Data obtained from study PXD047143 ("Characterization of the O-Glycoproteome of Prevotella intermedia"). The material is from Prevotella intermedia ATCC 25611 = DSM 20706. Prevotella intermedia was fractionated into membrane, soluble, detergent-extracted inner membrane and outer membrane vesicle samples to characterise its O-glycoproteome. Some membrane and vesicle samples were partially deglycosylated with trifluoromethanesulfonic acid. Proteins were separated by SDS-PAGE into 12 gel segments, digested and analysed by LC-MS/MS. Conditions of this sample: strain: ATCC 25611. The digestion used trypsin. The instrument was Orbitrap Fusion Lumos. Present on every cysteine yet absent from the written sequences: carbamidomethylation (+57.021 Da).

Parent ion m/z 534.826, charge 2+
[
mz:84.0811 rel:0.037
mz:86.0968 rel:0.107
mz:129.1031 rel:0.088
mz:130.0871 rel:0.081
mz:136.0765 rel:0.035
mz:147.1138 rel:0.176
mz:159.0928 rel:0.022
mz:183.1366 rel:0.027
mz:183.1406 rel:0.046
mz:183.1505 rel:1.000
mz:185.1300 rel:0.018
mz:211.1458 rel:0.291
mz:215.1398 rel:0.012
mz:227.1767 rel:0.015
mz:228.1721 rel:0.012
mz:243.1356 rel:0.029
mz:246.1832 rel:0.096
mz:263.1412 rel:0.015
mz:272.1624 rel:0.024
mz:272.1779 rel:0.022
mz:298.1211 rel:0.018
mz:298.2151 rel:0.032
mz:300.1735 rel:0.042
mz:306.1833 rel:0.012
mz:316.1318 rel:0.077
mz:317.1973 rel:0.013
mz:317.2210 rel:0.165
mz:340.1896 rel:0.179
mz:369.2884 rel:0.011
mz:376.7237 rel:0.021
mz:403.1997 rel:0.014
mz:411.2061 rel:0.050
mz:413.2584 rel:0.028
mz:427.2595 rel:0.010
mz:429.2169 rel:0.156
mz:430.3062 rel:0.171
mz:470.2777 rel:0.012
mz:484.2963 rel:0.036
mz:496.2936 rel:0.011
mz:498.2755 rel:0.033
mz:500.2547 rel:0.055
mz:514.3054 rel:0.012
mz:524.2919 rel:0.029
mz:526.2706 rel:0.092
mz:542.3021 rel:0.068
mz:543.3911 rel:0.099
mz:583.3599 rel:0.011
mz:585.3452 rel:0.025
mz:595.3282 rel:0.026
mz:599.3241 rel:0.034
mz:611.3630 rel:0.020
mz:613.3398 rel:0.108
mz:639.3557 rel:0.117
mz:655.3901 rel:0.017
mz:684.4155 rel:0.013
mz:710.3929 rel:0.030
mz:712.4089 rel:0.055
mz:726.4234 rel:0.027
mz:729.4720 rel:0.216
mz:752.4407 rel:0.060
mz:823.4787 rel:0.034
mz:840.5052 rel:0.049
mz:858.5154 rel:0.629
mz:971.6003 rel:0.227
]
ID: PIEWIIAVK
Estimated confidence: 99%
Mods: none
Chemical formula: C53H85N11O12
Cleavages seen: 8 of 8
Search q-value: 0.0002
Fragment matches: immonium K-NH3 84.0811 | immonium L/I 86.0968 | y1-H2O 129.1031 | y1-NH3 130.0871 | y1 147.1138 | immonium W 159.0928 | a2 183.1505 | internal-IA 185.1300 | b2 211.1458 | internal-IE-CO 215.1398 | internal-II 227.1767 | y2-H2O 228.1721 | internal-IE 243.1356 | y2 246.1832 | internal-WI-CO 272.1779 | internal-EW-H2O 298.1211 | internal-IIA 298.2151 | internal-WI 300.1735 | internal-EW 316.1318 | y3 317.2210 | b3 340.1896 | internal-IEW-H2O 411.2061 | internal-WII 413.2584 | internal-IEW 429.2169 | y4 430.3062 | internal-WIIA 484.2963 | a4 498.2755 | b4 526.2706 | internal-IEWI 542.3021 | y5 543.3911 | a5 611.3630 | b5 639.3557 | y6 729.4720 | b6 752.4407 | b7 823.4787 | y7-H2O 840.5052 | y7 858.5154 | y8 971.6003